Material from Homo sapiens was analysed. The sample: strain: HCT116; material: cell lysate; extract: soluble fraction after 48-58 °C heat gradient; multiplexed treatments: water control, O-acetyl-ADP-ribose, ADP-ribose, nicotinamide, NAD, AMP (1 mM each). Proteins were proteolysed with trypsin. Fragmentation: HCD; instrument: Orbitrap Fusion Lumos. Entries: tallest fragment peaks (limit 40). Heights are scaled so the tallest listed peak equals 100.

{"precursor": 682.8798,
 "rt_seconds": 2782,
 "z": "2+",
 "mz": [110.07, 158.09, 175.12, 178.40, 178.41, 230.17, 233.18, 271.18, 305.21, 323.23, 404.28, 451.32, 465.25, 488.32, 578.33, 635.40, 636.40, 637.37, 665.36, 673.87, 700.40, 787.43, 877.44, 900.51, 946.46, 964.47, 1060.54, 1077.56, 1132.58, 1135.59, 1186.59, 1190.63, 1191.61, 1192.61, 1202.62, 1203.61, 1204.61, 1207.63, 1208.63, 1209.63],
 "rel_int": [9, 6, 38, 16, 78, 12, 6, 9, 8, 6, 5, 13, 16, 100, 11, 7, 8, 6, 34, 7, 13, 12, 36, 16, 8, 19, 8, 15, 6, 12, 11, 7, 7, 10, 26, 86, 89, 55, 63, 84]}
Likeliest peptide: [+304.2071]-C[+57.0215]LSPDSLLR
Certainty: high
Other candidates: none in contention
Chemical formula: C52[13C]7H102N14[15N]2O18S; Intensity explained: 36%; Bond coverage: 7 of 8; From protein: F-box/LRR-repeat protein 18 (FBXL18, Q96ME1); Order not shown by the fragments: P4-D5
Ion assignments: {"158.09": "y1-NH3", "175.12": "y1", "271.18": "y2-NH3", "305.21": "intact tag", "465.25": "b1", "488.32": "y4", "578.33": "b2", "637.37": "a3", "665.36": "b3", "673.87": "precursor-H2O 2+", "700.40": "y6", "787.43": "y7", "877.44": "b5", "900.51": "y8", "946.46": "b6-H2O", "964.47": "b6", "1077.56": "b7"}